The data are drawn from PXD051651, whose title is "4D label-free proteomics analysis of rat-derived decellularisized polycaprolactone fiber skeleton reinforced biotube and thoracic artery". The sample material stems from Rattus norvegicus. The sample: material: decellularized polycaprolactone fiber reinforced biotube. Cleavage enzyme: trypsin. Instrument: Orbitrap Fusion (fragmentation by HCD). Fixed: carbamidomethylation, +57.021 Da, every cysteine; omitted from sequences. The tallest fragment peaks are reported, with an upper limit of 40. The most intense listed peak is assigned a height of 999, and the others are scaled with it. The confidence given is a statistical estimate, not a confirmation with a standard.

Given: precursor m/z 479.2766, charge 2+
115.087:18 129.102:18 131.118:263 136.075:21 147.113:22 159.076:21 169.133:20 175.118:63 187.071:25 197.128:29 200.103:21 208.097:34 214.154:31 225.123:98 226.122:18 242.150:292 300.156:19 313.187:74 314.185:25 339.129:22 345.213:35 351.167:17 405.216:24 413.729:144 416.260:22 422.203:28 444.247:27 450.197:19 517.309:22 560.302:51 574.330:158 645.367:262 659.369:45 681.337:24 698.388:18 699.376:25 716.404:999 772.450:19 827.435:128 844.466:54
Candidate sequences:
* LQAAGTQLR (secure)
Modifications: none | Elemental formula: C40H72N14O13 | Mass error: -1.8 ppm | Bond coverage: 7 of 8 | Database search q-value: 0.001 | Taxon: Rattus norvegicus | Measured neutral mass: 956.539 Da
Peak labels: int(GT) (159.076); y1 (175.118); int(QA) (200.103); a2 (214.154); b2-NH3 (225.123); b2 (242.150); b3 (313.187); y6-H2O 2+ (314.185); y8-H2O 2+ (413.729); y3 (416.260); y4 (517.309); y5 (574.330); y6 (645.367); y7-H2O (698.388); y7-NH3 (699.376); y7 (716.404); y8-NH3 (827.435); y8 (844.466)
Apparently also in the isolation window: DALVSQPTK [z=2] - y1 (147.113); b2 (187.071); b3 (300.156); y3 (345.213); y5 (560.302); y6 (659.369); y7 (772.450)